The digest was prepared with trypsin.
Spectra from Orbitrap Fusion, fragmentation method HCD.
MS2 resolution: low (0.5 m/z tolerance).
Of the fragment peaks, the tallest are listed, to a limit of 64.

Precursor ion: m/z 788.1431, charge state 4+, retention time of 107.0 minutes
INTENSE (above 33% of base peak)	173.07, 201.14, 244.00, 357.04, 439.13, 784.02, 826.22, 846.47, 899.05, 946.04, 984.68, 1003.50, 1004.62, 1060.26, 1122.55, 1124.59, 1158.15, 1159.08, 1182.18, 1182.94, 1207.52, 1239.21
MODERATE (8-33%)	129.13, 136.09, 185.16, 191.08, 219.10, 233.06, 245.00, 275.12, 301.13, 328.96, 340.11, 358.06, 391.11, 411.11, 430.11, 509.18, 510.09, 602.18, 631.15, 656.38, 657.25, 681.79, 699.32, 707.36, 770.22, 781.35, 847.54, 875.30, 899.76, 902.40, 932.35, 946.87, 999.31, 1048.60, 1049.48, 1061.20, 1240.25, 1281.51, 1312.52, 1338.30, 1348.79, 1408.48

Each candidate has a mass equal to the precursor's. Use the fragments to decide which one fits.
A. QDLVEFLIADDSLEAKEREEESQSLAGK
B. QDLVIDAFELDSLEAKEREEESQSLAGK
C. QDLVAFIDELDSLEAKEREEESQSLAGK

QDLVAFIDELDSLEAKEREEESQSLAGK, labeled C. Matched b and y ion counts: 14 for A, 15 for B and 19 for C.

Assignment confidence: 0.99
Peak annotations:
129.13 y1-H2O
244.00 b2
275.12 y3
340.11 b3-NH3
357.04 b3
509.18 b5-H2O
602.18 y16^3
631.15 y17^3
656.38 b6-H2O
681.79 y12^2
707.36 y19^3
781.35 y14^2
784.02 prec-H2O^4
826.22 y22^3
875.30 y23^3
899.05 y24^3
902.40 b8 or y16^2
946.04 y17^2
1003.50 y18^2
1060.26 y19^2
1124.59 y20^2
1182.18 y21^2
1312.52 y23^2
1338.30 b23^2